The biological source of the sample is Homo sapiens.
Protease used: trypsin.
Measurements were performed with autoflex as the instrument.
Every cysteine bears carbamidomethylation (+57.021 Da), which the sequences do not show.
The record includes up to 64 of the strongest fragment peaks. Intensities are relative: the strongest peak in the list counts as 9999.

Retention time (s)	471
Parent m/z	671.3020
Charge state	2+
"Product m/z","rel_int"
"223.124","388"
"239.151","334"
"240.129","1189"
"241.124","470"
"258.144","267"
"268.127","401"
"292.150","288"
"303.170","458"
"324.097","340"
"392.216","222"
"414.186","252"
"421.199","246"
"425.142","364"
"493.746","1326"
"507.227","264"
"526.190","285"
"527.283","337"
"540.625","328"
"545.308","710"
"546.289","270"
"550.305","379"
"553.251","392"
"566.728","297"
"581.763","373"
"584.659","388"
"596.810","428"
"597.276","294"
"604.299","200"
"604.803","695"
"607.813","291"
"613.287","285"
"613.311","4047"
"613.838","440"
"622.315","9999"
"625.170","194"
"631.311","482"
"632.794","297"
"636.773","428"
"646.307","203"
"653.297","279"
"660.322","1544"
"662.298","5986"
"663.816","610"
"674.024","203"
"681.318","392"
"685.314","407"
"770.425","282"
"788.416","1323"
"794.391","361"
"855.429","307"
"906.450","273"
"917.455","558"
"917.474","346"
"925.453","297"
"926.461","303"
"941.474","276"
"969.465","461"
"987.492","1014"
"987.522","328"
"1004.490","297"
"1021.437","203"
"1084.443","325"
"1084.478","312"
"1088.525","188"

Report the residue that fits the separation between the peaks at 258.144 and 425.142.
Gap 166.998: serine (S) with phosphorylation, residue mass 166.998.

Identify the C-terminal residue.
That is arginine (R).

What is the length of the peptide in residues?
A total of 10 residues.

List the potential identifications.
* EKS[+79.9663]EKDLEQR: 99%

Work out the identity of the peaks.
p-H3PO4++ = 622.315; p-H2O++ = 662.298; y5+ = 660.322; y8-H3PO4++ = 493.746; y6+ = 788.416; y4+ = 545.308; b3+ = 425.142; y7+ = 917.474; y8+ = 1084.478; y6-H2O+ = 770.425; b8-H3PO4+ = 941.474; b2+ = 258.144; b8-H2O+ = 1021.437

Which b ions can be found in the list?
b2 and b3.

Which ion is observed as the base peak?
m/z 622.315 is identified as p-H3PO4++, representing the whole peptide after loss of phosphoric acid.

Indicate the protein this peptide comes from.
V-type proton ATPase subunit D (ATP6V1D, Q9Y5K8), residues 214 to 223.